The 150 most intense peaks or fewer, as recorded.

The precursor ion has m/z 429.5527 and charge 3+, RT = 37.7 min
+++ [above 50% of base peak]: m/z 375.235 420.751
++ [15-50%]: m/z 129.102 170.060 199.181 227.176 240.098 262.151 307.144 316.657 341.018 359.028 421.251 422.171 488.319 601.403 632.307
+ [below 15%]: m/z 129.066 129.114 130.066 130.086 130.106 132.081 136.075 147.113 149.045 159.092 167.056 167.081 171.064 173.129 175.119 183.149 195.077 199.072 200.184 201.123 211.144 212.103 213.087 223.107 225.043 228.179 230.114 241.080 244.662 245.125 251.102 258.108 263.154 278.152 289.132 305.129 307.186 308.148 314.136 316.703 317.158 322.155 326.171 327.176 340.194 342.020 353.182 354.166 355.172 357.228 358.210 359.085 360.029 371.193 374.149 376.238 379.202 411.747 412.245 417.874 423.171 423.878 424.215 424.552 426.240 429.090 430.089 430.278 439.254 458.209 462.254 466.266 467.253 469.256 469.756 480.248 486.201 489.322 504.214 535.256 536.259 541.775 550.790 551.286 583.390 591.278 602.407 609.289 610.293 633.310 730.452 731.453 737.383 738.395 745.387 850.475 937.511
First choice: WYSLKETTMK
Assignment confidence: 90%
Competing matches: none close
Molecular formula: C59H91N13O17S; Error: -1.1 ppm; Explained intensity: 10%; Bond coverage: 9 of 9; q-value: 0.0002
Peaks accounted for: 147.113 = y1, 278.152 = y2, 379.202 = y3, 480.248 = y4, 609.289 = y5, 737.383 = y6, 850.475 = y7, 937.511 = y8, 469.256 = y8++, 550.790 = y9++, 129.102 = y1-H2O, 130.086 = y1-NH3, 591.278 = y5-H2O, 541.775 = y9-H2O++, 322.155 = a2, 423.878 = precursor-NH3+++, 136.075 = Y immonium, 159.092 = W immonium, 424.215 = precursor-NH3+++ iso1, 424.552 = precursor-NH3+++ iso2, 469.756 = y8++ iso1, 551.286 = y9++ iso1, 610.293 = y5 iso1
Probably co-isolated: QELLLSR (2+), giving 175.119 = y1, 258.108 = b2, 262.151 = y2, 371.193 = b3, 375.235 = y3, 488.319 = y4, 601.403 = y5, 730.452 = y6

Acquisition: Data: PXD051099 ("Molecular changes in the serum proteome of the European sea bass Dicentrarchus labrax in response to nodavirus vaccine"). Species sampled: Dicentrarchus labrax. Recorded for this sample: material: blood serum. Peptides were generated by digestion with trypsin. MS instrument: Orbitrap Exploris 480.